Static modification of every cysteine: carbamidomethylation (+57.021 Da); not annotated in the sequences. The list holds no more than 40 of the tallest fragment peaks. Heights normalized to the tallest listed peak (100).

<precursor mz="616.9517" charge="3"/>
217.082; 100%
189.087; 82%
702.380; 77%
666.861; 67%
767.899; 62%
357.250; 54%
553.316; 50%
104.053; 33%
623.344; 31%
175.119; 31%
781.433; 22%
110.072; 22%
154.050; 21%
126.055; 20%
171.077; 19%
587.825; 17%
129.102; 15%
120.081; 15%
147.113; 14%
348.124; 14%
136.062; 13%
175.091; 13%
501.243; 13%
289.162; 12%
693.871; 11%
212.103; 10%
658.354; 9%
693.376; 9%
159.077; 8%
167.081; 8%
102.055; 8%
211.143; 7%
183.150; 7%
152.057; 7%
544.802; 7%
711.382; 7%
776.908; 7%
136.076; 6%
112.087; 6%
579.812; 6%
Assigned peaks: 175.12 -> y1 +R; 781.43 -> y7; 553.32 -> y10 2+ +PAR; 217.08 -> b2 +SE; 348.12 -> b3 +M; 544.80 -> y10-NH3 2+; 587.83 -> y11-H3PO4 2+; 623.34 -> y12-H3PO4 2+; 666.86 -> y13-H3PO4 2+; 702.38 -> y14-H3PO4 2+; 767.90 -> y15-H3PO4 2+; 189.09 -> a2; 159.08 -> internal AS; 102.06 -> E immonium; 104.05 -> M immonium; 110.07 -> H immonium; 112.09 -> R-NH3 immonium
Putative peptide: SEMASAS(ph)PARPALSHTR
Match confidence: near certain
Runners-up: none
Formula: C72H122N25O28PS | Calculated monoisotopic mass: 1847.8349 Da | Mass error: -0.9 ppm | Share of listed intensity explained: 68% | Cleavages seen: 5 of 16 | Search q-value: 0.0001 | Protein: DUF4045 domain-containing protein (NCU00219, Q7RXK8) | Location: 968-984

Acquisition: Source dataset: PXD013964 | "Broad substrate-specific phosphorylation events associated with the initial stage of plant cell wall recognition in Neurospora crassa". The sample is from Neurospora crassa. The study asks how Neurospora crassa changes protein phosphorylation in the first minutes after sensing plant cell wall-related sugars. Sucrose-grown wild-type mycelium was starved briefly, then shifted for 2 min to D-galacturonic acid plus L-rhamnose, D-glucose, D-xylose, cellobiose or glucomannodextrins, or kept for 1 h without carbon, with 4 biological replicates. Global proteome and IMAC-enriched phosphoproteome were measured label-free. Protein digestion was performed with trypsin. The mass spectrometer used for acquisition was Q Exactive.